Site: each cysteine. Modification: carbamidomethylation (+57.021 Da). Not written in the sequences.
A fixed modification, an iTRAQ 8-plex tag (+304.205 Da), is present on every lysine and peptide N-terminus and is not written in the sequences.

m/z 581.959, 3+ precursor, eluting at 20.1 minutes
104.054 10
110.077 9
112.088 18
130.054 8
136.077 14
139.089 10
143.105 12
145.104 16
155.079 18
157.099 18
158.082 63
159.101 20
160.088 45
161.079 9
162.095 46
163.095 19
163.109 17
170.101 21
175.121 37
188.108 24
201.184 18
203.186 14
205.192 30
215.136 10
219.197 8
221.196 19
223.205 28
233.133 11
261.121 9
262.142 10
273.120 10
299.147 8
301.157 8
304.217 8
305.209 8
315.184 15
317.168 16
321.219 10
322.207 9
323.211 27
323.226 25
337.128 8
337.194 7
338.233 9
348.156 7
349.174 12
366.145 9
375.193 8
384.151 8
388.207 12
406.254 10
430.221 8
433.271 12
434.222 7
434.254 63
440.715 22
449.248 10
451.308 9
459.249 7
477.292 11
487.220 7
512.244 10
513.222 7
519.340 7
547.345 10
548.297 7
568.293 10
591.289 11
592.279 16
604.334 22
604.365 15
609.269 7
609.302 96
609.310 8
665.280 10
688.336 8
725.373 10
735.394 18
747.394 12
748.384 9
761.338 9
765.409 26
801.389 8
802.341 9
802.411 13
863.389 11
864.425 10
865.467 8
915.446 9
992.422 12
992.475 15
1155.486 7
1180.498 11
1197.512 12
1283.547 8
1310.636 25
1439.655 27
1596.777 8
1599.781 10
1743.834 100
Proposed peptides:
1. ELGMEDRPYSSR (0.99)
Bonds covered: 9 of 11
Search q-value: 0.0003
Neutral mass: 1742.855 Da
Residues the ladder does not order: Y9-S11
Ion assignments:
y5: 609.302
b1: 434.254
y1: 175.121
y6: 765.409
y11: 1310.636
y7^2: 440.715
imm(R-NH3): 112.088
b4: 735.394
y5-NH3: 592.279
b3: 604.365
imm(Y): 136.077
y10: 1197.512
y6-H2O: 747.394
y7-NH3: 863.389
y5-H2O: 591.289
y10-NH3: 1180.498
imm(M): 104.054
a1: 406.254
y4: 512.244
b2: 547.345
b7^2: 568.293
y6-NH3: 748.384
a2: 519.340
int(PYS): 348.156

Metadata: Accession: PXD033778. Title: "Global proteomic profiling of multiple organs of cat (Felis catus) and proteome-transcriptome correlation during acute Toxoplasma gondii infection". Sampled organism(s): Felis catus. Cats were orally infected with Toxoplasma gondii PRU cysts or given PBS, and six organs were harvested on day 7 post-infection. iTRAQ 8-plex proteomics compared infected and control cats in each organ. Sample details: time: 7 days post-infection. Protein digestion was performed with trypsin. Recorded on TripleTOF 5600.